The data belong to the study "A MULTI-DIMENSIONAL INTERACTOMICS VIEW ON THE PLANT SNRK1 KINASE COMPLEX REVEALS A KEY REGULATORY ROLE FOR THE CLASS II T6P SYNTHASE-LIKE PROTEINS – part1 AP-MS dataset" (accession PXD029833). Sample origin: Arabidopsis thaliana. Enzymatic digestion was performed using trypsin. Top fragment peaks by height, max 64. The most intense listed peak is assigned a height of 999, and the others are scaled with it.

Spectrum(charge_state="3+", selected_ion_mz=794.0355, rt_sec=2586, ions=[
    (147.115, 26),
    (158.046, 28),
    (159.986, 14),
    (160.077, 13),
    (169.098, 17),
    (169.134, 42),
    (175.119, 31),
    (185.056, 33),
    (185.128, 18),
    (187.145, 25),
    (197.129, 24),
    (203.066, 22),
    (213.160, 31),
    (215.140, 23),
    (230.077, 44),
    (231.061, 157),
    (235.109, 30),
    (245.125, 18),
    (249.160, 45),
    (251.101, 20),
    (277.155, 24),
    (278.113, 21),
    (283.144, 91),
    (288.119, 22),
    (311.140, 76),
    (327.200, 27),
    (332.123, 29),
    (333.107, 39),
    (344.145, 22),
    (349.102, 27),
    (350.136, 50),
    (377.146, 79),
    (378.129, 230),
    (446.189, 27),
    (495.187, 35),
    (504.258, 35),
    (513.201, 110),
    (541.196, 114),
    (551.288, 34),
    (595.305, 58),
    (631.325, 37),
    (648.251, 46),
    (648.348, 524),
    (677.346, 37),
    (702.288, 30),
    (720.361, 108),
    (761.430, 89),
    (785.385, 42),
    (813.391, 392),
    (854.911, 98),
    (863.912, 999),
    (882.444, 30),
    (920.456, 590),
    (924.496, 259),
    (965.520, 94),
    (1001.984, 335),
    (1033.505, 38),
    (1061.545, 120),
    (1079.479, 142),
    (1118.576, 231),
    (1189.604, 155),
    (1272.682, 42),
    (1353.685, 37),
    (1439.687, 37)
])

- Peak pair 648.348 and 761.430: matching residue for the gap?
  Subtraction gives 113.082, which matches the residue mass of leucine or isoleucine (L/I) (113.084).

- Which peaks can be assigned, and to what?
  internal-PA 169.098; y1 175.119; internal-IT-CO 187.145; internal-IT-H2O 197.129; a2 203.066; internal-IT 215.140; b2 231.061; internal-YA 235.109; y2-NH3 245.125; internal-YI-CO 249.160; internal-SY 251.101; internal-YI 277.155; internal-FY-CO 283.144; internal-TGE 288.119; internal-FY 311.140; a3 350.136; b3 378.129; a4 513.201; b4 541.196; y5 551.288; y11++ 595.305; y6-NH3 631.325; y6 648.348; y13++ 720.361; y7 761.430; y15++ 813.391; y16-H2O++ 854.911; y16++ 863.912; y17++ 920.456; y8 924.496; y18++ 1001.984; y9 1061.545; y10 1118.576; y11 1189.604; y13 1439.687

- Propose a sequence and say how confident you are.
  N[Deamidated]DFYITGESYAGHYIPAFASR (confidence 95%)

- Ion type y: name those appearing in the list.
  y1, y5, y6, y7, y8, y9, y10, y11, y13, y15, y16, y17 and y18.

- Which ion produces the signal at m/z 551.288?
  You are looking at y5 at m/z 551.288, which corresponds to the last 5 residues (AFASR), charge 1+.